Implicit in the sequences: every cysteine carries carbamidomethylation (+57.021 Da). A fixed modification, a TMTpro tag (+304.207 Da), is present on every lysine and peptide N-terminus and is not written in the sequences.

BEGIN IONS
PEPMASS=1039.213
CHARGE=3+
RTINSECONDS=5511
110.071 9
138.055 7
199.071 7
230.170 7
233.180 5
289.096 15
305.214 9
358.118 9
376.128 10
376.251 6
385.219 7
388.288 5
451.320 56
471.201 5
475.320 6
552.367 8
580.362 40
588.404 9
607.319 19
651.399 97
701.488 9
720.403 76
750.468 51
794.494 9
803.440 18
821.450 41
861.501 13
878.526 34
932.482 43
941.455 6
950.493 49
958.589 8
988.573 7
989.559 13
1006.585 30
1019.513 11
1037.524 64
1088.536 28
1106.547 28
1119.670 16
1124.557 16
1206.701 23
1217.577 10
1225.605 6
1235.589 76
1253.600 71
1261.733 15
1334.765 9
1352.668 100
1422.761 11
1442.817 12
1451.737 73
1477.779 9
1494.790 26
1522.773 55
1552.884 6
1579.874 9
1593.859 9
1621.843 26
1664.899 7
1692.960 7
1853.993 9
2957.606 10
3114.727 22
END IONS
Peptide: GNMITESSEVVAVCQSLQQVAEK - 0.99
Molecular formula: C119[13C]14H225N31[15N]4O45S2 | Theoretical neutral mass: 3114.6186 Da | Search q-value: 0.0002 | Order taken from the database: G1-M3
Assigned peaks:
m/z 1352.668: b10
m/z 651.399: y3
m/z 720.403: b4
m/z 1235.589: b9-H2O
m/z 1451.737: b11
m/z 1253.600: b9
m/z 1037.524: b7
m/z 451.320: y1
m/z 1522.773: b12
m/z 750.468: y4
m/z 950.493: b6
m/z 932.482: b6-H2O
m/z 821.450: b5
m/z 580.362: y2
m/z 878.526: y5
m/z 1006.585: y6
m/z 1106.547: b8-H2O
m/z 1621.843: b13
m/z 1494.790: y10
m/z 1206.701: y8
m/z 607.319: b3
m/z 803.440: b5-H2O
m/z 1124.557: b8
m/z 1119.670: y7
m/z 289.096: int. CQ
m/z 861.501: y5-NH3
m/z 989.559: y6-NH3
m/z 1019.513: b7-H2O
m/z 376.128: int. CQS
m/z 358.118: int. CQS-H2O
m/z 305.214: whole tag
m/z 1593.859: y11
m/z 1334.765: y9
m/z 988.573: y6-H2O
m/z 1664.899: y12
m/z 1225.605: a9
Probably mixed in: AVIIQELENQHLCPEQILETK, charge 3, m/z 1038.58; its peaks: b2 475.320, y2 552.367, b3 588.404, b4 701.488, y4 794.494, b6 958.589, y8 1261.733, b10 1442.817, b11 1579.874, b12 1692.960

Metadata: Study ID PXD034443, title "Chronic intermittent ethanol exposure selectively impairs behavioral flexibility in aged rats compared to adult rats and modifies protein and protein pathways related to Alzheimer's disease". Organism(s): Rattus norvegicus. Conditions of this sample: material: hippocampus; time: aged (70 weeks old at start); tmt mix: ethanol gavage and water gavage rats; fraction: 24. Proteins were subjected to digestion with trypsin. Measurements were performed with Q Exactive HF as the instrument.